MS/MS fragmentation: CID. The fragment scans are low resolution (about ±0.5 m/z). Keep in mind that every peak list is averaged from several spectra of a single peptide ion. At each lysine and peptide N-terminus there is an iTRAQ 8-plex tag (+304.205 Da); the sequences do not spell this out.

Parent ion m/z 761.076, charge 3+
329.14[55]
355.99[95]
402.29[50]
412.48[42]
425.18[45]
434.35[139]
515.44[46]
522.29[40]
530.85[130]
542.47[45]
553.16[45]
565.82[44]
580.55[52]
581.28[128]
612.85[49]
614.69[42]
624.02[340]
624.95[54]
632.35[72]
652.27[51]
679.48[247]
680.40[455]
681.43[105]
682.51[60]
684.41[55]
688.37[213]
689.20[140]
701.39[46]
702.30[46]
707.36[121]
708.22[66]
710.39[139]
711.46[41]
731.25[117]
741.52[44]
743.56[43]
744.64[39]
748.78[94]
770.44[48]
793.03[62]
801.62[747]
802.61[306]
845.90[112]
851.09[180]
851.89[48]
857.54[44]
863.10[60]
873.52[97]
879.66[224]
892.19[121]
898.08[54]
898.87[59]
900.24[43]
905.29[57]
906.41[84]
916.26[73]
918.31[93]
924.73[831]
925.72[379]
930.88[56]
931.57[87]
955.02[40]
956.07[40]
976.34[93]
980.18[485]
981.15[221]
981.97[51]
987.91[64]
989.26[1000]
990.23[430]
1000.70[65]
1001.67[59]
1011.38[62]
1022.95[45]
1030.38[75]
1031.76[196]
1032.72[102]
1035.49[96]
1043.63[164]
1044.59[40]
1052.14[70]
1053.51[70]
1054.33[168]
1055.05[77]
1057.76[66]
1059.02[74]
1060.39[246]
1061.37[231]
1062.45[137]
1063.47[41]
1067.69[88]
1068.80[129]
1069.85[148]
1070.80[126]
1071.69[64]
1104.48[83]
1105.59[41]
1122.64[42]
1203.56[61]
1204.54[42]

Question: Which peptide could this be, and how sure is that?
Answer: EFVPEESVPYVGEALRR, almost certain, 99%

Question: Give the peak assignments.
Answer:
* 515.44 = y4
* 701.39 = y6 +GE
* 530.85 = y9^2+ +PYV
* 624.02 = y11^2+ +SV
* 688.37 = y12^2+ +E
* 801.62 = y14^2+ +PE
* 851.09 = y15^2+ +V
* 924.73 = y16^2+ +F
* 434.35 = b1 +E
* 581.28 = b2 +F
* 680.40 = b3 +V
* 906.41 = b5 +PE
* 1035.49 = b6 +E
* 1122.64 = b7 +S
* 976.34 = b15^2+
* 1054.33 = b16^2+ +R
* 679.48 = y12-H2O^2+
* 1104.48 = b7-H2O
* 681.43 = b3 isotope
* 1105.59 = b7-H2O isotope